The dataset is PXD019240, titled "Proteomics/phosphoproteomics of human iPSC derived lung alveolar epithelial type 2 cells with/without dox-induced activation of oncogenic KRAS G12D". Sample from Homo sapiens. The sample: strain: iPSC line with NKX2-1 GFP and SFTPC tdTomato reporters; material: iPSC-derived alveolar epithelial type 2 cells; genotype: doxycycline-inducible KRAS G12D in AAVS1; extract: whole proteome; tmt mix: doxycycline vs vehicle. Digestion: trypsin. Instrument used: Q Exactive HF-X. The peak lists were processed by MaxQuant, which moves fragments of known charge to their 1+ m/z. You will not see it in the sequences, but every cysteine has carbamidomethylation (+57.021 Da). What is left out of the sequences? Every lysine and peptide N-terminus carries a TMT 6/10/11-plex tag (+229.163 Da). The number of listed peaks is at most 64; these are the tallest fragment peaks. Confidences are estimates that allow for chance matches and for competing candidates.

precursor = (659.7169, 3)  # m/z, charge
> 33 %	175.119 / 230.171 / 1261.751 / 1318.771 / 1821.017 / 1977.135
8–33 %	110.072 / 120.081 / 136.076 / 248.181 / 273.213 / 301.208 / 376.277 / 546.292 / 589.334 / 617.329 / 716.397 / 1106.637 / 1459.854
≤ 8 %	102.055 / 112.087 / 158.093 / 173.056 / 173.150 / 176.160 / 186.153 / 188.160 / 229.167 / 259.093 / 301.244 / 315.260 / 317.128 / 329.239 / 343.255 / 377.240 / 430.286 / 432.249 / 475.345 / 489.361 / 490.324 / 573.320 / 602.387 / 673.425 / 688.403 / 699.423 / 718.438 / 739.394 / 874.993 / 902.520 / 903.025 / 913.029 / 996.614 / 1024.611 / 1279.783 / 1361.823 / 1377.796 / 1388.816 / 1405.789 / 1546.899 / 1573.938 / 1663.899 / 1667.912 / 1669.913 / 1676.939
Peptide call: AMGGAVPFKAALTER
P(correct): 0.99
Other candidates: none found
Modifications: only the fixed ones
Molecular formula: C83[13C]8H151N21[15N]2O23S
Error: +0.3 ppm
Matched intensity: 54%
Cleavages seen: 8 of 14
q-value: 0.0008
Source protein: Phosphoserine phosphatase (PSPH, P78330)
Protein's organism: Homo sapiens
Neutral mass: 1976.129 Da
Fragment annotation: {"102.055": "imm E", "112.087": "imm R-NH3", "120.081": "imm F", "158.093": "y1-NH3+", "175.119": "y1+", "230.171": "tag ion", "273.213": "a1+", "301.208": "b1+", "317.128": "internal-MGGA", "432.249": "b2+", "546.292": "b4+", "589.334": "y5+", "602.387": "internal-PFK", "617.329": "b5+", "673.425": "internal-PFKA", "688.403": "a6+", "716.397": "b6+", "1261.751": "y9+", "1388.816": "b10+", "1459.854": "b11+", "1676.939": "y14+", "1977.135": "parent+"}